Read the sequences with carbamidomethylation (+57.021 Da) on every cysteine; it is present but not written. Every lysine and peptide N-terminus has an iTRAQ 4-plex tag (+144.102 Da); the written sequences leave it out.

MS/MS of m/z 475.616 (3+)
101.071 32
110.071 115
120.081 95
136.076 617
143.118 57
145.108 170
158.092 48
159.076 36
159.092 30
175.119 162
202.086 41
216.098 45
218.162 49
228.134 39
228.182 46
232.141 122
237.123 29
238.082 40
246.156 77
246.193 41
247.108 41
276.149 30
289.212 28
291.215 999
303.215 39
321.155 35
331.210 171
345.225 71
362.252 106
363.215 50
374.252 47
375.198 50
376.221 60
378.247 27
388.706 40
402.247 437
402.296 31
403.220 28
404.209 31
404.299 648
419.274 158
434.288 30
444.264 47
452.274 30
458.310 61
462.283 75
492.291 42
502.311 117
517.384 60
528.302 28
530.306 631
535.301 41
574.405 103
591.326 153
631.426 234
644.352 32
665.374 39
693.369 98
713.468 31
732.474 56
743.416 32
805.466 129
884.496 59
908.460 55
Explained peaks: {"291.215": "y1 +K", "404.299": "y2 +I", "517.384": "y3 +I", "574.405": "y4 +G", "631.426": "y5 +G", "732.474": "y6 +T", "232.141": "b1 +S", "331.210": "b2 +V", "402.247": "b3 +A", "530.306": "b4 +Q", "693.369": "b5 +Y", "908.460": "b8 +TGG", "303.215": "a2", "374.252": "a3", "502.311": "a4", "665.374": "a5", "159.076": "int(TG)", "216.098": "int(TGG)", "228.134": "int(GGI)", "101.071": "imm Q", "136.076": "imm Y", "145.108": "whole tag"}
Top hit: SVAQYTGGIIK [99%]
Modified residues: only the fixed ones
Elemental formula: C59[13C]6H109N15[15N]2O18
Theoretical neutral mass: 1423.8278 Da
Explained intensity: 67%
Order not shown by the fragments: none

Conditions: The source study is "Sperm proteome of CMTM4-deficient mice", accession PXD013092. The analysed material came from Mus musculus. Sample conditions: material: sperm; itraq mix: Cmtm4 knockout and wild type. Digested with trypsin. Data acquired on Q Exactive.